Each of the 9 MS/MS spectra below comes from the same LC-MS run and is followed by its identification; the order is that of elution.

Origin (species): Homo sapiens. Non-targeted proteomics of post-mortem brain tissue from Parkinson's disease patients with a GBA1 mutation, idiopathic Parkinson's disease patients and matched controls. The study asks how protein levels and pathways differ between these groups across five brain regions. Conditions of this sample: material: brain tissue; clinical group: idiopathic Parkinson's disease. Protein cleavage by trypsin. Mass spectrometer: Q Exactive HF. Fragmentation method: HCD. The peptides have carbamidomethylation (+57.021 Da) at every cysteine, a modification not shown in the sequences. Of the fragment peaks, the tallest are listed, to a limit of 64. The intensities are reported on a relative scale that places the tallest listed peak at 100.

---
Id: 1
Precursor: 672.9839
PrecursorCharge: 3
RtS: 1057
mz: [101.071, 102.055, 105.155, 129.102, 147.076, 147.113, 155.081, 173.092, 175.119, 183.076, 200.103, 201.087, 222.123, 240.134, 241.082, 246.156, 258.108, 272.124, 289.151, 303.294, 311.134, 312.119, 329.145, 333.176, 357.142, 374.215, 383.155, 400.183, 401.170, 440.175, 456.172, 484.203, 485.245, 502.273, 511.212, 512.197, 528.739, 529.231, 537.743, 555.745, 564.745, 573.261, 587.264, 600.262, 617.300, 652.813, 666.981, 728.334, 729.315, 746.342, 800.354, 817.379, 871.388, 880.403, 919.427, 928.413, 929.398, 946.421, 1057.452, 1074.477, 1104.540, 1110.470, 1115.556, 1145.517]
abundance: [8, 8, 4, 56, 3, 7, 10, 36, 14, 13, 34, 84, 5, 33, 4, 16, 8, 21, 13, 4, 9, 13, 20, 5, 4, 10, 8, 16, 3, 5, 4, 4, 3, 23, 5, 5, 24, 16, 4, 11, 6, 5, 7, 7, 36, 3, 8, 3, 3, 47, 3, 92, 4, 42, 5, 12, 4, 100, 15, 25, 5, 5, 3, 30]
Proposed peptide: EKPDQDAEGKAEEKEGEK (confidence 0.90)
Intensity explained: 22%
Fragment assignments: 129.102 is y1-H2O | 880.403 is y16(2+) | 617.300 is y11(2+) | 240.134 is b2-H2O | 101.071 is imm(Q) | 102.055 is a1 | 666.981 is parent-H2O(3+) | 587.264 is y16(3+) | 147.113 is y1 | 333.176 is y3 | 919.427 is y8 | 1104.540 is y10 | 871.388 is b16(2+) | 652.813 is y12(2+)
Another precursor seems to contribute: AEAQEAEDQQAR, charge 2, m/z 673.30; its peaks: 175.119 is y1 | 201.087 is b2 | 246.156 is y2 | 272.124 is b3 | 374.215 is y3 | 400.183 is b4 | 502.273 is y4 | 600.262 is b6 | 746.342 is y6 | 817.379 is y7 | 946.421 is y8 | 1074.477 is y9 | 1145.517 is y10

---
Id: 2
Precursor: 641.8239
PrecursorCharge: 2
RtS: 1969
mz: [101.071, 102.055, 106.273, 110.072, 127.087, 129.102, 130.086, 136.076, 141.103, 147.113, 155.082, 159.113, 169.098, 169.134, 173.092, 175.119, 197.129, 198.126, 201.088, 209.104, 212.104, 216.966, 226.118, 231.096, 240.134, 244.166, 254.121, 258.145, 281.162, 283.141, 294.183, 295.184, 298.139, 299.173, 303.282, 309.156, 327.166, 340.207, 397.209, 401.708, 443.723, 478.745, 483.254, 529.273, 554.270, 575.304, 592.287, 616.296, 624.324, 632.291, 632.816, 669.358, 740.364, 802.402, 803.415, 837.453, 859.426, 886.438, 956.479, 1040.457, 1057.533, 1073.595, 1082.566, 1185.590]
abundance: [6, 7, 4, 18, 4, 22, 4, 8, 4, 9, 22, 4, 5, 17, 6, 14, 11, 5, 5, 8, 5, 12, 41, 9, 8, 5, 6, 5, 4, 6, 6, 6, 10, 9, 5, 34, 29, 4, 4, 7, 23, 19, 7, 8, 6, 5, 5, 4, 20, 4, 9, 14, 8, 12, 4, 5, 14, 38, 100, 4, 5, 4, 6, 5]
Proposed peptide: AEPVPGGQTSSPR (confidence 0.90)
Intensity explained: 19%
Fragment assignments: 886.438 is y9 | 443.723 is y9(2+) | 175.119 is y1 | 298.139 is b3 | 632.816 is parent-H2O(2+) | 529.273 is y5-H2O | 102.055 is imm(E) | 173.092 is a2 | 1082.566 is y11 | 101.071 is imm(Q) | 201.088 is b2 | 397.209 is b4

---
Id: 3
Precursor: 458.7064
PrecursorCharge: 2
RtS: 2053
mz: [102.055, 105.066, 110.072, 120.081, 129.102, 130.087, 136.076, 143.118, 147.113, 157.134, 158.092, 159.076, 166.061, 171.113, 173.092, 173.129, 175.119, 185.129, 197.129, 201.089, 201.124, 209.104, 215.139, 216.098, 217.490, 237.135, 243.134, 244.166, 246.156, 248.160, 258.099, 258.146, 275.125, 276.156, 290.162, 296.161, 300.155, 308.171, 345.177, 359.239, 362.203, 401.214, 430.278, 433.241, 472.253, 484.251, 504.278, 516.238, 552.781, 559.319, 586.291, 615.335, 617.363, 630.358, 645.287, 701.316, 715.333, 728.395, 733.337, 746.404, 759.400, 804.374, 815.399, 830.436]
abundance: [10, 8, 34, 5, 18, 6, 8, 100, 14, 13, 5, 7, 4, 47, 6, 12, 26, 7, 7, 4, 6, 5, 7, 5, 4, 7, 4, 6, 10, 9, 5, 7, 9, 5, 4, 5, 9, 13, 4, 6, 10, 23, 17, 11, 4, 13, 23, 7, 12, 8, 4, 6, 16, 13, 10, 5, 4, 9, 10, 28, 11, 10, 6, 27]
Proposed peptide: SQDFYEK (confidence 0.90)
Intensity explained: 11%
Fragment assignments: 129.102 is y1-H2O | 147.113 is y1 | 102.055 is imm(E) | 136.076 is imm(Y) | 258.146 is y2-H2O | 130.087 is y1-NH3 | 276.156 is y2 | 216.098 is b2 | 701.316 is y5 | 120.081 is imm(F) | 586.291 is y4
Another precursor seems to contribute: VAVHHAEAEALAR, charge 3, m/z 458.58; its peaks: 171.113 is b2 | 175.119 is y1 | 246.156 is y2 | 359.239 is y3 | 430.278 is y4 | 559.319 is y5 | 615.335 is b6 | 630.358 is y6 | 759.400 is y7 | 830.436 is y8

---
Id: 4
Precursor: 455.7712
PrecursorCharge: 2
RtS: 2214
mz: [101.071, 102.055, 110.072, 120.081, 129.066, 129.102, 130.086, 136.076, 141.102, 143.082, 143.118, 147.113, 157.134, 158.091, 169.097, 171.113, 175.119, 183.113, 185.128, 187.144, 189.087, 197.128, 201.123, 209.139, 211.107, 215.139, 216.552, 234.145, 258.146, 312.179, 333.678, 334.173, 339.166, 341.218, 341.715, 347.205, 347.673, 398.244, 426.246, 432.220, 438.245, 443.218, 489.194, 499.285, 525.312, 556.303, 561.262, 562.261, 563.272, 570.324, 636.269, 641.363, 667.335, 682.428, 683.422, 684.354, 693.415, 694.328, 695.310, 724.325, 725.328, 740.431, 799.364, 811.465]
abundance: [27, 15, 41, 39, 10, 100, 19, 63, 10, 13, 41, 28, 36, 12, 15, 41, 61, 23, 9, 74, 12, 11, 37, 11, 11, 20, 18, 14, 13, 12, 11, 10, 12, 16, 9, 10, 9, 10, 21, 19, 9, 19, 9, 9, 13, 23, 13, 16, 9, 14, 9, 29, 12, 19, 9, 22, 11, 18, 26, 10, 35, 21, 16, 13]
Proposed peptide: VAVAATGPPK (confidence 0.99)
Intensity explained: 26%
Fragment assignments: 129.102 is y1-H2O | 171.113 is b2 | 143.118 is a2 | 641.363 is y7 | 147.113 is y1 | 740.431 is y8 | 130.086 is y1-NH3 | 341.218 is b4 | 570.324 is b7 | 811.465 is y9 | 312.179 is y7-H2O(2+) | 398.244 is y4 | 499.285 is y5

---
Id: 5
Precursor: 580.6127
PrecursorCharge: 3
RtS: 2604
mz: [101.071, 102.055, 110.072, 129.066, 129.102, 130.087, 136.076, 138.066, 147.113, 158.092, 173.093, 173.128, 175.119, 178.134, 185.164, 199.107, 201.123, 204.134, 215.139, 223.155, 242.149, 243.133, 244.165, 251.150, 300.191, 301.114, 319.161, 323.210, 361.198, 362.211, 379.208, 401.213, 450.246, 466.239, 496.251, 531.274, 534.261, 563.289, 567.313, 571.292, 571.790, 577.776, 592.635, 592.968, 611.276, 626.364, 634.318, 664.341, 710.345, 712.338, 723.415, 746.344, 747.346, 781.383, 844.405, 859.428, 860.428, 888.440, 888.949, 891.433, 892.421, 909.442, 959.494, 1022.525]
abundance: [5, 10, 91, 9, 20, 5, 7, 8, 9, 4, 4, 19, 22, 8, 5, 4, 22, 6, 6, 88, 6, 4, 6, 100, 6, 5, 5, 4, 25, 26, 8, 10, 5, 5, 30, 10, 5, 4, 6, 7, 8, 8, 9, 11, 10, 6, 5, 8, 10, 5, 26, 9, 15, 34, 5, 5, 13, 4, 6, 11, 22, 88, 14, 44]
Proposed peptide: AGGDTALSGDGDPPKPER (confidence 0.90)
Intensity explained: 14%
Fragment assignments: 362.211 is y6(2+) | 723.415 is y6 | 175.119 is y1 | 401.213 is y3 | 102.055 is imm(E) | 129.066 is b2 | 577.776 is y11(2+) | 626.364 is y5 | 534.261 is y10(2+) | 634.318 is y12(2+) | 101.071 is a2 | 301.114 is b4 | 158.092 is a3
Another precursor seems to contribute: HLQAVDYASR, charge 2, m/z 580.30; its peaks: 251.150 is b2 | 379.208 is b3 | 450.246 is b4 | 496.251 is y4 | 611.276 is y5 | 664.341 is b6 | 710.345 is y6 | 781.383 is y7 | 909.442 is y8 | 1022.525 is y9

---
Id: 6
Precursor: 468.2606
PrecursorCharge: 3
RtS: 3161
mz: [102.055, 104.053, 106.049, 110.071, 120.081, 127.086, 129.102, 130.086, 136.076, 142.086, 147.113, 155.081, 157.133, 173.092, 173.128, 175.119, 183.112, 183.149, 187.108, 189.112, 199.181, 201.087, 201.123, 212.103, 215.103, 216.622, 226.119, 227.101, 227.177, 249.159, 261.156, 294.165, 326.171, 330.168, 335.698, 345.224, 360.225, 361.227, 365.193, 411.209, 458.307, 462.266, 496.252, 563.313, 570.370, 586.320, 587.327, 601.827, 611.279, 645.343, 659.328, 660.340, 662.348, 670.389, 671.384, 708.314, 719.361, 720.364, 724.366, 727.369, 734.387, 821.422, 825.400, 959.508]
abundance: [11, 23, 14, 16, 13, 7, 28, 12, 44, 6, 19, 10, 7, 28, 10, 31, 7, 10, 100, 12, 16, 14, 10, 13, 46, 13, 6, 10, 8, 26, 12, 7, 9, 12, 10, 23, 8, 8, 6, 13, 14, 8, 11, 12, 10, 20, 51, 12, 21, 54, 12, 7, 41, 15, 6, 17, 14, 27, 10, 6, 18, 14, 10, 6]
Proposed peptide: ISSRPEGLTSTVR (confidence 0.90)
Intensity explained: 15%
Fragment assignments: 645.343 is y12(2+) | 175.119 is y1 | 601.827 is y11(2+) | 563.313 is y5 | 102.055 is imm(E) | 201.123 is b2 | 173.128 is a2 | 462.266 is y4 | 183.112 is b2-H2O | 727.369 is b7 | 959.508 is y9

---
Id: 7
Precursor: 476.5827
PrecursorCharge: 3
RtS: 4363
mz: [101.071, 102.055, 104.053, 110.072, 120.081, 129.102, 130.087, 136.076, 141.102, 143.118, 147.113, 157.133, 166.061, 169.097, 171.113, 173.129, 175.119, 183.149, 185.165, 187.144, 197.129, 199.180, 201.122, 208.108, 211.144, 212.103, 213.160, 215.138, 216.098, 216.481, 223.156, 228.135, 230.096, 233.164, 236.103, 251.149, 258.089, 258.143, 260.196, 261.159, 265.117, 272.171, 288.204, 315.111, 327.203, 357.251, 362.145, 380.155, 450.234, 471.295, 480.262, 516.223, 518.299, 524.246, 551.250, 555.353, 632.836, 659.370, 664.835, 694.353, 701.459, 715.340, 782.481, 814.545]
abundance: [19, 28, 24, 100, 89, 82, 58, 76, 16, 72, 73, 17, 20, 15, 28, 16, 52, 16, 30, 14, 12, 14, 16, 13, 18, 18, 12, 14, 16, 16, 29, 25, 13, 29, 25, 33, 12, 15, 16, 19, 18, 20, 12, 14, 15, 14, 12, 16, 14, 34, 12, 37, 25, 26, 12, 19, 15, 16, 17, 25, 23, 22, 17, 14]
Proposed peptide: VLNMAAENNPNIK (confidence 0.99)
Intensity explained: 24%
Fragment assignments: 129.102 is y1-H2O | 147.113 is y1 | 130.087 is y1-NH3 | 471.295 is y4 | 185.165 is a2 | 102.055 is imm(E) | 104.053 is imm(M) | 664.835 is y12(2+) | 260.196 is y2 | 327.203 is b3 | 450.234 is y8(2+) | 213.160 is b2

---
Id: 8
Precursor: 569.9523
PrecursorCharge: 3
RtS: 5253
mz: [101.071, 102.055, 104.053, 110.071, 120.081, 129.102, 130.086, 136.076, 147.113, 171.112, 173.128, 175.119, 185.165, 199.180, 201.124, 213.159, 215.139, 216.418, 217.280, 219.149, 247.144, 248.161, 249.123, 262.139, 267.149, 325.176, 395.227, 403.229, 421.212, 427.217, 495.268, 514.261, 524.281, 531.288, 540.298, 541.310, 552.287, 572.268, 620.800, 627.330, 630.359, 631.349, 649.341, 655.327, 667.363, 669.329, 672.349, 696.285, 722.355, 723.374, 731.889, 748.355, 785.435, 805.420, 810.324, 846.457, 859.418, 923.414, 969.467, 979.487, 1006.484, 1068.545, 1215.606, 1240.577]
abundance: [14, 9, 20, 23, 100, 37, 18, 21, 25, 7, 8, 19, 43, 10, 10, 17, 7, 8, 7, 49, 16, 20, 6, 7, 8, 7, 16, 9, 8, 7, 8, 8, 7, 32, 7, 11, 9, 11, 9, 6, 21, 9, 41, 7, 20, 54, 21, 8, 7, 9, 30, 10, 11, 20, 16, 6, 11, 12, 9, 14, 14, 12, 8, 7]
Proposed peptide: KLQGNMLLNSSMEDK (confidence 0.99)
Intensity explained: 21%
Fragment assignments: 129.102 is y1-H2O | 147.113 is y1 | 672.349 is b6 | 104.053 is imm(M) | 130.086 is y1-NH3 | 810.324 is y7 | 101.071 is imm(Q) | 923.414 is y8 | 785.435 is b7 | 541.310 is b5 | 102.055 is imm(E) | 696.285 is y6 | 262.139 is y2 | 655.327 is b6-NH3 | 524.281 is b5-NH3

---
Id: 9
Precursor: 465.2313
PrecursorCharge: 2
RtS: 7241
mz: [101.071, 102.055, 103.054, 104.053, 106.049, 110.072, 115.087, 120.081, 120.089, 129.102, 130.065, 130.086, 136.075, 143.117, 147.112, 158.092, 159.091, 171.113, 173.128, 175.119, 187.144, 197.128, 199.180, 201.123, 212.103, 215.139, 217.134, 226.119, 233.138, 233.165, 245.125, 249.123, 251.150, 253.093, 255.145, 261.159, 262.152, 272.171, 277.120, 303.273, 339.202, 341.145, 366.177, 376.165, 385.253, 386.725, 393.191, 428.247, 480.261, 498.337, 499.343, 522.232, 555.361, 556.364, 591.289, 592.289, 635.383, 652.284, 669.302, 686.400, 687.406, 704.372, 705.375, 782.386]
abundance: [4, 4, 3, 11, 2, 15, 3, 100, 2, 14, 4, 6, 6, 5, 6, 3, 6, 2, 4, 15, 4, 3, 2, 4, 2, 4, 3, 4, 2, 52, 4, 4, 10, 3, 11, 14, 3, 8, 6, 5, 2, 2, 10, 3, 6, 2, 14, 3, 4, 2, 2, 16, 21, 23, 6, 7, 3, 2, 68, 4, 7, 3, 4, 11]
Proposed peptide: FLFEMSR (confidence 0.99)
Intensity explained: 56%
Fragment assignments: 120.081 is imm(F) | 669.302 is y5 | 233.165 is a2 | 522.232 is y4 | 175.119 is y1 | 393.191 is y3 | 261.159 is b2 | 104.053 is imm(M) | 782.386 is y6 | 277.120 is int. FE | 102.055 is imm(E) | 245.125 is y2-NH3 | 249.123 is int. FE-CO | 376.165 is y3-NH3 | 158.092 is y1-NH3 | 262.152 is y2
Another precursor seems to contribute: LHDPQLMGIIPR, charge 3, m/z 463.93; its peaks: 251.150 is b2 | 272.171 is y2 | 366.177 is b3 | 385.253 is y3 | 498.337 is y4 | 555.361 is y5 | 591.289 is b5 | 686.400 is y6 | 704.372 is b6